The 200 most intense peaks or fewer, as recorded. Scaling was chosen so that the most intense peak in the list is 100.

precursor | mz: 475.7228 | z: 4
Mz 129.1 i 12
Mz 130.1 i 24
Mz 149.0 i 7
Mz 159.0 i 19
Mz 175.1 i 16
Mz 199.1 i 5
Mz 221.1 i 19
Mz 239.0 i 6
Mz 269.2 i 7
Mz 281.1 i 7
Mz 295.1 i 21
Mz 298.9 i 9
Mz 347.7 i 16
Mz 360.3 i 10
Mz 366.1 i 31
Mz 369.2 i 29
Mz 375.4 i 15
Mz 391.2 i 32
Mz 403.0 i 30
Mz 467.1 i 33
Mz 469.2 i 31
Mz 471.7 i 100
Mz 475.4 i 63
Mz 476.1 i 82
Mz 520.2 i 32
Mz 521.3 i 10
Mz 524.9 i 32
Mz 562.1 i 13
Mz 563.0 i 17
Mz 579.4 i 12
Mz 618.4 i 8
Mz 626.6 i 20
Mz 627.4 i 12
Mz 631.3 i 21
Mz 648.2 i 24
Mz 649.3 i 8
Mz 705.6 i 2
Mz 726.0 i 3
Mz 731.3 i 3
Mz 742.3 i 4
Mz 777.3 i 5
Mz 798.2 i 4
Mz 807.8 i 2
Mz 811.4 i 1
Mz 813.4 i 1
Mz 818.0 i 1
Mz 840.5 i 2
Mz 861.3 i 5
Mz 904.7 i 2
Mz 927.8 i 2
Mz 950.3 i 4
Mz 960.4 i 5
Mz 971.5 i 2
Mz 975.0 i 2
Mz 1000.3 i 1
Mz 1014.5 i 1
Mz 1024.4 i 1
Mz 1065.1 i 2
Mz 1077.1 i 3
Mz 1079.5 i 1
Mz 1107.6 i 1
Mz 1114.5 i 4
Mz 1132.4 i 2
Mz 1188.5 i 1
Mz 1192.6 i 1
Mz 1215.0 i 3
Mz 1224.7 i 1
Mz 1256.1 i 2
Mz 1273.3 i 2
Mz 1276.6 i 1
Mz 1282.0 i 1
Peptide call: RERHDKDWEQESER
Confidence in the match: very high, 99%
Mods: none | Formula: C77H118N28O29 | Calculated mass: 1898.8619 Da | Share of listed intensity explained: 47% | Bond coverage: 8 of 13 | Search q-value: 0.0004 | Protein: PHD finger protein 3 (Phf3, B2RQG2) | Position in protein: 1916-1929 | Protein's organism: Mus musculus | Measured neutral mass: 1898.862 Da | Residues whose order the peaks leave open: R1-H4, K6-D7, S12-E13
Fragment ions: y1 +R = 175.1 | y3 +SE = 391.2 | y4 +E = 520.2 | y5 +Q = 648.2 | y6 +E = 777.3 | b4 = 579.4 | b5^2 +D = 347.7 | b7^2 +KD = 469.2 | b8^3 +W = 375.4 | b9^2 +E = 626.6 | y5-NH3 = 631.3 | b2-NH3 = 269.2 | a1 = 129.1 | y9^3 or b6-H2O^2 = 403.0 | b8^2 or b4-NH3 = 562.1 | precursor-H2O^4 = 471.7 | imm. W = 159.0 | y4 iso1 = 521.3 | y5 iso1 = 649.3

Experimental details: The sample material stems from Mus musculus. Conditions of this sample: strain: TX1072 female embryonic stem cell line or derived clone; material: embryonic stem cell nuclear extract; extract: anti-FLAG immunoprecipitation, on-bead digest. Protease: trypsin. The fragmentation method was HCD, and the measurements were made on Orbitrap Fusion. The fragment scans are low resolution (about ±0.5 m/z).